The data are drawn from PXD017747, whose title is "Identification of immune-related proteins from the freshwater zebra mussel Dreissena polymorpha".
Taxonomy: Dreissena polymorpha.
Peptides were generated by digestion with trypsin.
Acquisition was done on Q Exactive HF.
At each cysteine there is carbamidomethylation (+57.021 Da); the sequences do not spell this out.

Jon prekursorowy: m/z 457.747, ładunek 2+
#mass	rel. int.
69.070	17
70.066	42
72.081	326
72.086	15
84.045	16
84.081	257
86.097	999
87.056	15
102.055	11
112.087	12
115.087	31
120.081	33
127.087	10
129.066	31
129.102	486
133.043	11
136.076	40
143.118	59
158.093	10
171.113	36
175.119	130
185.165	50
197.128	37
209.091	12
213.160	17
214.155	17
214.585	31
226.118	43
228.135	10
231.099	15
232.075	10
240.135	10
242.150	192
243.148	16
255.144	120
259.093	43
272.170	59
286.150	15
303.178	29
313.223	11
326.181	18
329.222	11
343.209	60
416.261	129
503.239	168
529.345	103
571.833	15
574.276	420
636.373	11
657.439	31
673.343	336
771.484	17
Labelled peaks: 175.119 y1 +R; 272.170 y2 +P; 343.209 y3 +A; 503.239 y4 +C; 574.276 y5 +A; 673.343 y6 +V; 129.066 b2 +AG; 242.150 b3 +I; 158.093 y1-NH3; 255.144 y2-NH3; 326.181 y3-NH3; 214.155 a3; 143.118 internal GI-CO; 171.113 internal GI; 185.165 internal IV-CO; 213.160 internal IV; 232.075 internal AC; 70.066 imm P; 72.081 imm V; 86.097 imm L/I; 112.087 imm R-NH3; 133.043 imm C(cam)
Sequences that fit:
- AGIVACAPR [0.99]
Modified residues: only the fixed ones; Calculated mass: 913.4804 Da; Protein match: Integrin alpha-2 domain-containing protein (DPMN_058602, A0A9D4C2H5); Protein positions: 15-23; Taxon: Dreissena polymorpha; Precursor neutral mass: 913.479 Da; Residues the ladder does not order: A1-G2